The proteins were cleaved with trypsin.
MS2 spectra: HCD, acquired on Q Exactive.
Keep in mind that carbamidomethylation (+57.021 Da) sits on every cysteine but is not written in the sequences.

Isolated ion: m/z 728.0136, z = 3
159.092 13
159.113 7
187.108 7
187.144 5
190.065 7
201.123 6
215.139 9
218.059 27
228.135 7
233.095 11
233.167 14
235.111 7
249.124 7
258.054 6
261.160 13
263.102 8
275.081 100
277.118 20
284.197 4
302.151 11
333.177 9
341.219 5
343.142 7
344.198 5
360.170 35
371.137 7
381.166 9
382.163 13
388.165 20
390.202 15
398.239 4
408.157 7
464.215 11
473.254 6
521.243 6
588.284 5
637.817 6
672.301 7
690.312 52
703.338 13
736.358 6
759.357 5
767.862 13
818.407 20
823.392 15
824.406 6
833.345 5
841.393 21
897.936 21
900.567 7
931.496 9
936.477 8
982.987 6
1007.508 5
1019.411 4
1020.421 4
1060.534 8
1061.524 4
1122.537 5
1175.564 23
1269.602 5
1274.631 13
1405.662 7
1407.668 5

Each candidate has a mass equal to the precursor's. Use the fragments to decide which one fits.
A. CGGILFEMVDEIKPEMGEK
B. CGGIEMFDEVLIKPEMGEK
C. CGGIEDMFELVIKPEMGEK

CGGILFEMVDEIKPEMGEK, labeled A.

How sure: 0.99
Assigned peaks: a2 (190.065), b2 (218.059), int. GGI (228.135), int. LF-CO (233.167), int. FE-CO (249.124), int. LF (261.160), b3 (275.081), int. FE (277.118), int. GIL (284.197), y3 (333.177), int. GGIL (341.219), a4 (360.170), b4 (388.165), int. LFE (390.202), int. FEM (408.157), y4 (464.215), int. LFEM (521.243), y10^2+ (588.284), y11^2+ (637.817), y6-H2O (672.301), y6 (690.312), y12^2+ (703.338), y13^2+ (767.862), y7 (818.407), y14^2+ (841.393), y15^2+ (897.936), y8 (931.496), y17^2+ (982.987), y9 (1060.534), y10 (1175.564), y11 (1274.631), y12 (1405.662)